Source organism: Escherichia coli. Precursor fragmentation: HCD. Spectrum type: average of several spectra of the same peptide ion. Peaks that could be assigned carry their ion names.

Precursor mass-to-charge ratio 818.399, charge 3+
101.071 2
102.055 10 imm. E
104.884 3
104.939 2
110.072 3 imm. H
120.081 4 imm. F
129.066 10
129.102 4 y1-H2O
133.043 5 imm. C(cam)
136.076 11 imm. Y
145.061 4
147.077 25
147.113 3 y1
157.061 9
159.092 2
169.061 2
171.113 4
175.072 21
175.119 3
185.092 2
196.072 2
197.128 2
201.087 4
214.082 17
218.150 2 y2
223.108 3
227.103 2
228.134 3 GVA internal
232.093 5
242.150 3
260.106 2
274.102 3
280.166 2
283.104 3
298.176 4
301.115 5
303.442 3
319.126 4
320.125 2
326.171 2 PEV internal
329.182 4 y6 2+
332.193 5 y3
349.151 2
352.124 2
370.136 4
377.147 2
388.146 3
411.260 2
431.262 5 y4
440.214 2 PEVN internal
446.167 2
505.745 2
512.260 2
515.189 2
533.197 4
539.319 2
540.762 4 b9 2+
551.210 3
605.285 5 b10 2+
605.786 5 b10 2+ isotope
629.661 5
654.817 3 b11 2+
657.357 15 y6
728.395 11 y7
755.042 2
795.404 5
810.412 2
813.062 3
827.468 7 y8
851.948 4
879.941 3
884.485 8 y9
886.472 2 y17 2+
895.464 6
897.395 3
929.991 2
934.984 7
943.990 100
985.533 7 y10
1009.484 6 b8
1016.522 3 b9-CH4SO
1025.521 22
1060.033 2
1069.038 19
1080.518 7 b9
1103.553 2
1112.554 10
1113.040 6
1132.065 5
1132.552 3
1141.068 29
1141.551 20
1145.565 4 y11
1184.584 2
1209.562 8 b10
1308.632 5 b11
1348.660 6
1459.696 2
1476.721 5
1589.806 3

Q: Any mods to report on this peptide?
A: Yes, it carries oxidation on M1 and carbamidomethylation on C12.

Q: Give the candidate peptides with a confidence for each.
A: M(+15.99)SYFHTLLAEVC(+57.02)TGVAPEVNAK [firm]

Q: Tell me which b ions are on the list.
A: b8, b9, b10 and b11.